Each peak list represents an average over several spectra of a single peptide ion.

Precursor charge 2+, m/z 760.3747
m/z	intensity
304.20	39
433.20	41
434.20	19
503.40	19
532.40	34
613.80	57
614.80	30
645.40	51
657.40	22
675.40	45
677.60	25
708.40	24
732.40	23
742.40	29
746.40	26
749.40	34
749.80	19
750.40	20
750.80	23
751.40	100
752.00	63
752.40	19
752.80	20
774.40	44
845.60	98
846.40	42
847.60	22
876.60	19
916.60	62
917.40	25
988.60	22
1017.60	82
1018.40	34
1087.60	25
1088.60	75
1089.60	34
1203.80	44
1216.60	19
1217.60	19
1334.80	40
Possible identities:
1. GKMDATAAELVEER: 99%
Mods: none | Chemical formula: C62H106N18O24S | Monoisotopic mass: 1518.7348 Da | Intensity explained: 69% | Stretches of unproven order: G1-K2, E13-R14
Peak identities: y2 at 304.20; y3 at 433.20; y4 at 532.40; y5 at 645.40; y6 at 774.40; y7 at 845.60; y8 at 916.60; y9 at 1017.60; y10 at 1088.60; y11 at 1203.80; y12 at 1334.80; b5 at 503.40; b7 at 675.40; b8 at 746.40; b10 at 988.60; b11 at 1087.60; b12 at 1216.60; b7-H2O at 657.40; prec-H2O++ at 751.40; y7 13C at 846.40; y8 13C at 917.40; y9 13C at 1018.40; y10 13C at 1089.60

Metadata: Sample source (organism): Danio rerio. Fragment ions were generated by CID. Fragment m/z values are accurate only to about 0.5.